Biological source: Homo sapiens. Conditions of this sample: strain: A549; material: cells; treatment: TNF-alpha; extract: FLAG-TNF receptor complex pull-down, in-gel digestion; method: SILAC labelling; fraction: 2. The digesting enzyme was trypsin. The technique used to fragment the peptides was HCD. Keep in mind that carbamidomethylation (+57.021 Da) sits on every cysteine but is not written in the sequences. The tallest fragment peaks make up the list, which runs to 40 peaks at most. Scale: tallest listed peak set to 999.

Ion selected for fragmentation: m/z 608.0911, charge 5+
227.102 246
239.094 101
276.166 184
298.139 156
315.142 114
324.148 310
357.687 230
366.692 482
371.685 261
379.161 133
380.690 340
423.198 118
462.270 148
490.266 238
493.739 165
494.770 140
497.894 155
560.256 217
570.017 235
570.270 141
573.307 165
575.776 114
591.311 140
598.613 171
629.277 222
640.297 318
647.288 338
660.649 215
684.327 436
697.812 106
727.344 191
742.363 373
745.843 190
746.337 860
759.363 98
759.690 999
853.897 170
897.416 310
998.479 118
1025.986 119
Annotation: 276.166 -> y2 | 575.776 -> y10^2 | 640.297 -> y11^2 | 697.812 -> y12^2 | 746.337 -> y13^2 | 497.894 -> y13^3 | 853.897 -> y15^2 | 897.416 -> y16^2 | 598.613 -> y16^3 | 660.649 -> y18^3 | 1025.986 -> y19^2 | 684.327 -> y19^3 | 727.344 -> y20^3 | 759.690 -> y21^3 | 423.198 -> b4 | 560.256 -> b5 | 647.288 -> b6 | 324.148 -> b6^2 | 380.690 -> b7^2 | 493.739 -> b9^2 | 629.277 -> b6-H2O | 315.142 -> b6-H2O^2 | 742.363 -> b7-H2O | 371.685 -> b7-H2O^2 | 227.102 -> internal PE | 298.139 -> internal PEA
Top hit: GEHVHSLPEASVSSKPDEGRTEQSSQ[Deamidated]TR (65%); alternatively GEHVHSLPEASVSSKPDEGRTEQ[Deamidated]SSQTR (35%)
Too few site-determining ions to place the modification firmly.
Source protein: OTU domain-containing protein 4 (OTUD4, Q01804) | Taxon: Homo sapiens | Observed mass: 3035.419 Da